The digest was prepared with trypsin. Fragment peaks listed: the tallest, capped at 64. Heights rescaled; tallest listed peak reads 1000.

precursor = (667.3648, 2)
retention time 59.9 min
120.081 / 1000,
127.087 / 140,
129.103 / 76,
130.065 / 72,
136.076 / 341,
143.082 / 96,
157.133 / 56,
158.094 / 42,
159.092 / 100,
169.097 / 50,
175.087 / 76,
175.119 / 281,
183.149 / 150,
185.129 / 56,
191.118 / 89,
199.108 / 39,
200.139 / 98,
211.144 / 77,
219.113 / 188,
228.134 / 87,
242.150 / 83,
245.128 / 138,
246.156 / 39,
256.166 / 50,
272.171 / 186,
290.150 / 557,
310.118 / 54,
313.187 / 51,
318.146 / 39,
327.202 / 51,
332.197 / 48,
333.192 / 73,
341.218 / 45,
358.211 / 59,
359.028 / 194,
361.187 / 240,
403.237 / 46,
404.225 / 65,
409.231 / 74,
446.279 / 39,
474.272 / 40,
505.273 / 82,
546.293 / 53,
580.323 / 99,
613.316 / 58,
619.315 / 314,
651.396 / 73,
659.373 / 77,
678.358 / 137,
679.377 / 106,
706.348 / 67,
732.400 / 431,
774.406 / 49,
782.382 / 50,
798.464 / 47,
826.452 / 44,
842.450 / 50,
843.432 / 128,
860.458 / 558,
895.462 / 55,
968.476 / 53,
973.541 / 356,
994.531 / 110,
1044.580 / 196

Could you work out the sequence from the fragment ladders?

The uncharged mass of the precursor at m/z 667.3648 (2+) is 1332.715 Da.

y ladder, read from the C-terminal end, beginning with water plus a proton (19.018):
y1 175.119: +156.101 = R
y2 246.156: +71.037 = A
y4 404.225: +158.069 = a gap that may be A + S, or G + T (this step gives no order)
y5 505.273: +101.048 = T
y6 619.315: +114.042 = N
y7 732.400: +113.085 = L/I
y8 860.458: +128.058 = Q
y9 973.541: +113.083 = L/I
y10 1044.580: +71.039 = A
Between the last y ion and the whole peptide (MH+): 289.14 = an unassigned stretch

Stepping through the b ions from the N-terminus, beginning from a proton (1.007):
b2 143.082: +142.075 = a mass that would fit A + A
b3 290.150: +147.068 = F
b4 361.187: +71.037 = A
b5 474.272: +113.085 = L/I

Combined: [142.075 Da]FALQLNT[158.069 Da]AR. These steps give only the mass of each gap. L stands for leucine or isoleucine, which have the same mass.

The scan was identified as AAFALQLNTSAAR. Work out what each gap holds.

AA weighs 142.074, for the gap of 142.075.
SA weighs 158.069, for the gap of 158.069.
Whole peptide: calculated 1332.715 Da, measured 1332.715.

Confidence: 0.99
Explained peaks:
* 120.081 = Imm-F
* 143.082 = b(2)
* 157.133 = int AL-CO
* 158.094 = y(1)-NH3
* 175.119 = y(1)
* 185.129 = int AL
* 191.118 = int AF-CO
* 200.139 = int LN-CO
* 219.113 = int AF
* 228.134 = int LN
* 242.150 = int LQ
* 246.156 = y(2)
* 290.150 = b(3)
* 313.187 = int ALQ
* 332.197 = int FAL
* 333.192 = a(4)
* 361.187 = b(4)
* 403.237 = int AFAL
* 404.225 = y(4)
* 446.279 = a(5)
* 474.272 = b(5)
* 505.273 = y(5)
* 619.315 = y(6)
* 732.400 = y(7)
* 842.450 = y(8)-H2O
* 843.432 = y(8)-NH3
* 860.458 = y(8)
* 973.541 = y(9)
* 1044.580 = y(10)